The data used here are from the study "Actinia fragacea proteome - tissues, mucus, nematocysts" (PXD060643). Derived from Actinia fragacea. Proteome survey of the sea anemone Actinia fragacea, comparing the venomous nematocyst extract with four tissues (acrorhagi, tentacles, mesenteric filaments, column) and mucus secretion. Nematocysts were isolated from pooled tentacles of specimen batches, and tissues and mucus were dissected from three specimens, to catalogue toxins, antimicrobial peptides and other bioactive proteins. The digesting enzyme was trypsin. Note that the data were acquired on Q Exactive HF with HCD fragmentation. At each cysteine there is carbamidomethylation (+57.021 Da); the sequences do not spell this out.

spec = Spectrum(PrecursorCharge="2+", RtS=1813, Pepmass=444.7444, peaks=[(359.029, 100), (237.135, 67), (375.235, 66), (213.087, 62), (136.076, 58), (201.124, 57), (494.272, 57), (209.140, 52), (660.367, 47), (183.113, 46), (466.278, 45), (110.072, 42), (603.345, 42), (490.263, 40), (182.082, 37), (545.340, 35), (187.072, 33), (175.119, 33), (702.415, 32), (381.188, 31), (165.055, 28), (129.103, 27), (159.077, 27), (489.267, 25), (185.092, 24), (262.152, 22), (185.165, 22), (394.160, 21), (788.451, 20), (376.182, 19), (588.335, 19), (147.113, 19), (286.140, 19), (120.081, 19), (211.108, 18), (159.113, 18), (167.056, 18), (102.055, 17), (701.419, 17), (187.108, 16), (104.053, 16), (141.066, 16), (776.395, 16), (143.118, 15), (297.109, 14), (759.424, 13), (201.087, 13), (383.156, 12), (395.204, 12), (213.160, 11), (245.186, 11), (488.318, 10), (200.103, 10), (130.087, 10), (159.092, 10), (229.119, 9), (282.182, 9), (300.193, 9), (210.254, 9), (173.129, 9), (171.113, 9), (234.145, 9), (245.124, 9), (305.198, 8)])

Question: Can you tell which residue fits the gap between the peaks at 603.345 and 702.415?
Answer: Spacing 99.070 -> valine (V), residue mass 99.068.

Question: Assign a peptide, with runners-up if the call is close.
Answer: GEVIDLSR
Confidence in the match: 99%

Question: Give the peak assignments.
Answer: 102.055 [imm. E], 159.077 [a2], 175.119 [y1], 187.072 [b2], 245.124 [y2-NH3], 262.152 [y2], 286.140 [b3], 375.235 [y3], 490.263 [y4], 603.345 [y5], 702.415 [y6]
Likely also present: VSLVLNDK, charge 2, m/z 444.27; its peaks: 147.113 [y1], 187.108 [b2], 300.193 [b3], 376.182 [y3], 489.267 [y4], 588.335 [y5], 701.419 [y6], 788.451 [y7]